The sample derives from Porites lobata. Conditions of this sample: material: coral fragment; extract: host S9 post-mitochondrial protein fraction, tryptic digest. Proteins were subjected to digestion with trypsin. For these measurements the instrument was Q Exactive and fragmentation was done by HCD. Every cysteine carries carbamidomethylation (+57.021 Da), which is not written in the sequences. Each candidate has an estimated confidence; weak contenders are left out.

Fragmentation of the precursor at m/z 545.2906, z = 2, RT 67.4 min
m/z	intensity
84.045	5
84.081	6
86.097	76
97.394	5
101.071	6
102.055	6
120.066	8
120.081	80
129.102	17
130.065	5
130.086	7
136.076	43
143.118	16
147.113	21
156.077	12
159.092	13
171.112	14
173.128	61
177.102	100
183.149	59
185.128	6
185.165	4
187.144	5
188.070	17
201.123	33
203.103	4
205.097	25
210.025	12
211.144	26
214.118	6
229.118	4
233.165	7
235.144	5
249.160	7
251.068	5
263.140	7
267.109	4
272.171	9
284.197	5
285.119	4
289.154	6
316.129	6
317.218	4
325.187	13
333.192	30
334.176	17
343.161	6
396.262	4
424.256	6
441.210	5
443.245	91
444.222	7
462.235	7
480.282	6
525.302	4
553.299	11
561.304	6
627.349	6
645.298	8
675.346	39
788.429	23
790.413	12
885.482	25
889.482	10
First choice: GFPLNVEWK
Confidence: 99%
Formula: C53H76N12O13; Precursor error: +1.1 ppm; Backbone bonds with an ion: 7 of 8; Measured neutral mass: 1088.567 Da
Annotation: 147.113 y1, 333.192 y2, 462.235 y3, 561.304 y4, 675.346 y5, 788.429 y6, 885.482 y7, 443.245 y7++, 205.097 b2, 129.102 y1-H2O, 130.086 y1-NH3, 444.222 y3-H2O, 177.102 a2, 183.149 internal-PL-CO, 201.123 internal-VE-CO, 211.144 internal-PL, 214.118 internal-NV, 229.118 internal-VE, 316.129 internal-EW, 325.187 internal-PLN, 343.161 internal-NVE, 424.256 internal-PLNV, 553.299 internal-PLNVE, 84.045 Imm-E-H2O, 84.081 Imm-K-NH3, 86.097 Imm-L/I, 102.055 Imm-E, 120.081 Imm-F, 159.092 Imm-W